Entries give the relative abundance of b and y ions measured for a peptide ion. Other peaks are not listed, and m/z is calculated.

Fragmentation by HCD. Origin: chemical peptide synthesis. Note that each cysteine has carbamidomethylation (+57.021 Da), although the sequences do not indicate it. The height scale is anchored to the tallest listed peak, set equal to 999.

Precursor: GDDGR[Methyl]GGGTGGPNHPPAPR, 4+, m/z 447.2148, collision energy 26
173.056 170 b2
269.161 180 y5^2
288.083 20 b3
295.828 40 y8^3
314.835 30 y9^3
337.690 10 y6^2
440.262 80 y4
443.238 80 y8^2
471.749 60 y9^2
500.260 629 y10^2
537.314 250 y5
538.601 999 y17^3
550.783 20 y11^2
576.944 60 y18^3
579.294 30 y12^2
625.269 10 b14^2
629.264 30 b7
674.373 10 y6
686.285 30 b8

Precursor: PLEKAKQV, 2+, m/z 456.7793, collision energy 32
118.086 89 y1
211.144 810 b2
246.145 244 y2
334.211 200 b6^2
340.187 366 b3
351.711 11 y6^2
374.240 311 y3
398.240 721 b7^2
408.253 178 y7^2
445.277 278 y4
468.282 189 b4
539.319 278 b5
573.372 466 y5
667.414 266 b6
702.414 999 y6
795.472 67 b7
815.499 677 y7

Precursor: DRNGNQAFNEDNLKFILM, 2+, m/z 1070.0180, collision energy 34
150.058 70 y1
263.142 110 y2
272.135 40 b2
386.178 50 b3
443.200 40 b4
557.243 70 b5
573.750 50 b10^2
631.263 60 b11^2
651.390 70 y5
685.301 140 b6
688.285 100 b12^2
744.827 170 b13^2
756.338 250 b7
808.874 70 b14^2
882.408 999 b15^2
903.407 330 b8
938.950 290 b16^2
995.492 60 b17^2
1017.450 150 b9
1146.492 120 b10
1261.519 230 b11
1375.562 170 b12
1488.646 130 b13

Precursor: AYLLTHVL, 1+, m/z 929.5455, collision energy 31
235.108 350 b2
348.192 599 b3
368.229 979 y3
461.276 190 b4
469.277 549 y4
562.324 360 b5
582.361 140 y5
695.445 100 y6
699.382 969 b6
798.451 999 b7

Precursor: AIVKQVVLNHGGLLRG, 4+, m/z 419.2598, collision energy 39
185.128 170 b2
232.140 50 y2
284.197 50 b3
345.224 60 y3
355.209 440 y7^2
412.230 110 y8^2
412.292 30 b4
458.309 50 y4
468.772 90 y9^2
515.330 310 y5
518.307 40 y10^2
540.350 150 b5
567.841 40 y11^2
572.352 999 y6
639.419 60 b6
665.404 20 b13^2
709.410 330 y7
823.453 250 y8
936.537 180 y9
1035.606 110 y10
1134.674 30 y11

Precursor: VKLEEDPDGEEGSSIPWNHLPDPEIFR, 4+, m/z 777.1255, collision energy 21
228.171 30 b2
331.187 10 y5^2
437.227 10 y7^2
470.297 20 b4
507.593 90 y12^3
545.288 20 y13^3
556.759 80 b10^2
599.340 40 b5
621.280 160 b11^2
649.791 80 b12^2
661.367 90 y5
665.330 30 y17^3
693.307 80 b13^2
712.359 20 y11^2
714.367 70 b6
727.352 10 y19^3
736.823 50 b14^2
760.886 999 y12^2
793.365 100 b15^2
798.045 50 y21^3
817.428 100 y13^2
836.387 20 y22^3
860.944 160 y14^2
873.446 110 y7
904.460 120 y15^2
926.447 50 b8
932.971 350 y16^2
983.468 30 b9
986.531 20 y8
997.492 110 y17^2
1112.511 70 b10
1241.553 20 b11
1472.639 10 b14
1585.723 10 b15

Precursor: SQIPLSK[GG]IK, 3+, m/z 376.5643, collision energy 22
147.113 160 y1
216.098 849 b2
260.197 180 y2
329.182 370 b3
400.255 869 y6^2
426.235 330 b4
456.797 529 y7^2
502.335 210 y3
539.319 100 b5
589.367 999 y4
702.451 210 y5
799.504 130 y6

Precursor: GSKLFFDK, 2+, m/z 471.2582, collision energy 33
145.061 120 b2
147.113 539 y1
262.140 719 y2
273.156 130 b3
386.240 300 b4
399.231 240 y6^2
409.208 659 y3
442.747 140 y7^2
533.308 140 b5
556.277 899 y4
669.361 999 y5
680.377 50 b6
795.404 50 b7
797.456 180 y6

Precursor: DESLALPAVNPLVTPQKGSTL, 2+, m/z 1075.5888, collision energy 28
233.150 20 y2
245.077 110 b2
332.109 230 b3
445.193 250 b4
505.298 100 y5
516.230 999 b5
629.314 440 b6
633.357 20 y6
726.367 30 b7
730.409 589 y7
761.435 609 y15^2
797.404 40 b8
817.977 220 y16^2
831.457 769 y8
853.496 20 y17^2
896.472 90 b9
930.525 90 y9
953.554 20 y19^2
1010.515 60 b10
1043.609 30 y10
1140.662 330 y11
1254.705 220 y12
1319.721 30 b13
1353.774 40 y13
1424.811 10 y14
1521.864 130 y15

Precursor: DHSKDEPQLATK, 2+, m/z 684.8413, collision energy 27
147.113 100 y1
248.160 200 y2
253.093 799 b2
319.198 200 y3
340.125 200 b3
558.798 200 y10^2
561.265 100 b10^2
611.789 200 b11^2
627.328 999 y11^2
657.393 300 y6
712.290 200 b6
786.436 200 y7
901.463 300 y8
1029.557 200 y9
1116.589 599 y10
1121.522 200 b10

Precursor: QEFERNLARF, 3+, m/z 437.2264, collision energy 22
166.086 180 y1
253.658 30 y4^2
258.108 30 b2
322.187 30 y2
388.730 370 y6^2
393.224 410 y3
453.251 460 y7^2
506.309 90 y4
526.785 999 y8^2
591.307 230 y9^2
620.352 60 y5

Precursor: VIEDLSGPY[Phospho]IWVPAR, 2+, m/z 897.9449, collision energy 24
175.119 40 y1
213.160 130 b2
342.202 70 b3
343.209 999 y3
442.277 160 y4
457.229 270 b4
541.265 40 y8^2
569.776 40 y9^2
570.313 180 b5
613.292 40 y10^2
628.357 160 y5
657.345 140 b6
669.834 40 y11^2
714.367 80 b7
727.347 10 y12^2
741.441 40 y6
791.869 100 y13^2
848.411 20 y14^2
1054.449 20 b9
1081.523 440 y8
1138.545 799 y9
1167.533 130 b10
1225.577 649 y10
1338.661 100 y11
1353.613 110 b11
1452.681 270 b12
1453.688 170 y12
1582.730 20 y13